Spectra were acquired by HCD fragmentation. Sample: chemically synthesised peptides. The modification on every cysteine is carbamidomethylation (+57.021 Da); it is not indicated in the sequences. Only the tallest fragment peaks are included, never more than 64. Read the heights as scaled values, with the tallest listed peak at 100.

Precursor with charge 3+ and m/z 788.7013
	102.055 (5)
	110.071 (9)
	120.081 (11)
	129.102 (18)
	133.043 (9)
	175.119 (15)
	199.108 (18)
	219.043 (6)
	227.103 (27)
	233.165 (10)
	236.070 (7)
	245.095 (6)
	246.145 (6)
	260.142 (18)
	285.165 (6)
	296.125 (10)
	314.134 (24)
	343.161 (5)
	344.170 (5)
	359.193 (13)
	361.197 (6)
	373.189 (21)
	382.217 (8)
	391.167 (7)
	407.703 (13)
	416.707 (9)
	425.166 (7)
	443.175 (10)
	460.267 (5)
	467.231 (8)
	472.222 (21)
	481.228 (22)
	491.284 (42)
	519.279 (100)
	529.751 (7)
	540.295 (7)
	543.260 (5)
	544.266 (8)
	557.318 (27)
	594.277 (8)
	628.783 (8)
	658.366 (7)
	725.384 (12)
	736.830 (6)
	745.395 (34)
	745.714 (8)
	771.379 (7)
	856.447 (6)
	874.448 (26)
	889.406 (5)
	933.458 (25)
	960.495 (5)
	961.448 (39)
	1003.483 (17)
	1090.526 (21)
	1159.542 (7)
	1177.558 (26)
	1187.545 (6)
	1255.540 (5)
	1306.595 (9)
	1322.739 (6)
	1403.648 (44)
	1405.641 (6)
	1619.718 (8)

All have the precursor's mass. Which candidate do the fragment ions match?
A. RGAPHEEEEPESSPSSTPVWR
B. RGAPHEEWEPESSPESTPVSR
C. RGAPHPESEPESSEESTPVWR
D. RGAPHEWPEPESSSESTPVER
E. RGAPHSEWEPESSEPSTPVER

It is C, RGAPHPESEPESSEESTPVWR. b and y ions matched: 11 for A, 6 for B, 24 for C, 5 for D and 5 for E.

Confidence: firm, 99%
Fragment assignments: 102.06 [E immonium]; 110.07 [H immonium]; 175.12 [y1]; 199.11 [internal-TP]; 227.10 [internal-PE]; 260.14 [b5^2+]; 285.17 [b3]; 296.13 [internal-PES-H2O]; 314.13 [internal-PES]; 344.17 [y2-NH3]; 361.20 [y2]; 373.19 [b7^2+]; 382.22 [b4]; 407.70 [b8-H2O^2+]; 416.71 [b8^2+]; 443.18 [internal-PESE]; 460.27 [y3]; 472.22 [b9-H2O^2+]; 481.23 [b9^2+]; 491.28 [a5]; 519.28 [b5]; 529.75 [b10^2+]; 540.30 [y4-NH3]; 557.32 [y4]; 594.28 [b11^2+]; 628.78 [b12-H2O^2+]; 658.37 [y5]; 736.83 [b14-H2O^2+]; 745.40 [y6]; 874.45 [y7]; 933.46 [a9]; 961.45 [b9]; 1003.48 [y8]; 1090.53 [y9]; 1159.54 [y10-H2O]; 1177.56 [y10]; 1187.55 [b11]; 1306.60 [y11]; 1403.65 [y12]; 1619.72 [b15]